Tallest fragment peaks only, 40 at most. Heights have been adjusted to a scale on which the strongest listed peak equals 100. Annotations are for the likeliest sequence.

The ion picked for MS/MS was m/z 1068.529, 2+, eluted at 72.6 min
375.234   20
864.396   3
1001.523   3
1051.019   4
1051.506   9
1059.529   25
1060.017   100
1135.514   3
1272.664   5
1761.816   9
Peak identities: 375.234 = y3, 864.396 = b7, 1001.523 = y9, 1059.529 = precursor-H2O++, 1060.017 = precursor-NH3++, 1135.514 = b9, 1272.664 = y11, 1761.816 = b15
Putative IDs:
1. QNLQHQDRDAQQIADISR [60%]
Neutral mass: 2135.043 Da

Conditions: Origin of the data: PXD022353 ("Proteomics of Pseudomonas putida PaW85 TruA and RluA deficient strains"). This sample is of Pseudomonas putida KT2440 origin. Recorded for this sample: strain: PaW85 (KT2440 isogenic); material: whole cells; genotype: wild type; medium: M9 glucose + casamino acids; time: mid-log phase. Digestion of the proteins employed trypsin. The peptides were measured on LTQ Orbitrap XL.